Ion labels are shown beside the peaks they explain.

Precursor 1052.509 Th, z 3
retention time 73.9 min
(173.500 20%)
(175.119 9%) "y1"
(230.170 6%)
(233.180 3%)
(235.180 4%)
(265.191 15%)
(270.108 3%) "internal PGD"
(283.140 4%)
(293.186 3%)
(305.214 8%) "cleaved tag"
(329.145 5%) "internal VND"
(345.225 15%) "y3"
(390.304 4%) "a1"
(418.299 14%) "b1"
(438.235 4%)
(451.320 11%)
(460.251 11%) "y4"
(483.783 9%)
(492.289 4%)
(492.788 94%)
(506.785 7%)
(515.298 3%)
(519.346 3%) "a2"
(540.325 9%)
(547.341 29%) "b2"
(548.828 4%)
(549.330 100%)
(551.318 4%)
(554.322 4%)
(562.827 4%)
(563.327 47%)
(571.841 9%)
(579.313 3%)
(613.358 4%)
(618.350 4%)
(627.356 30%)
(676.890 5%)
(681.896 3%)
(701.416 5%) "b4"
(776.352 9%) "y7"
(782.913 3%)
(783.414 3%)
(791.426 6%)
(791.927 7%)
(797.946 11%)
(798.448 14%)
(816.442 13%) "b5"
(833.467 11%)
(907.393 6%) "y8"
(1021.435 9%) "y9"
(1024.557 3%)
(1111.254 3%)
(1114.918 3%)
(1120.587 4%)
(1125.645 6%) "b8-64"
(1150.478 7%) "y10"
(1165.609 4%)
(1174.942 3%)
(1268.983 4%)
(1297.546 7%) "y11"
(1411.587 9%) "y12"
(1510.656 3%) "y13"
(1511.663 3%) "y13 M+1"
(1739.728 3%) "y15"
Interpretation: [TMTpro]-IEPGDM[Oxidation]LLQVNDVNFENMSNDDAVR [0.90]
Mods: a TMTpro tag on the N-terminus and oxidation on M6
Molecular formula: C126[13C]7H212N34[15N]2O48S2
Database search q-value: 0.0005
Source protein: Segment polarity protein dishevelled homolog DVL-1 (Dvl1, Q9WVB9)
Taxon: Rattus norvegicus
Residues whose order the peaks leave open: P3-G4, M6-V10, N11-D12, S19-D21, A23-V24

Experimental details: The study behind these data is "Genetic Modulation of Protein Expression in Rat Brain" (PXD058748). The analysed material came from Rattus norvegicus. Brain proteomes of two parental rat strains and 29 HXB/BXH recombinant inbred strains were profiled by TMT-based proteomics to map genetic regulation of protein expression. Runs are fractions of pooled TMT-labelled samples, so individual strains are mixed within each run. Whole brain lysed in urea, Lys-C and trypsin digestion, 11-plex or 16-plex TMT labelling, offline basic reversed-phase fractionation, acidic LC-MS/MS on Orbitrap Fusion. The digesting enzyme was trypsin. Which instrument and fragmentation? Orbitrap Fusion and HCD.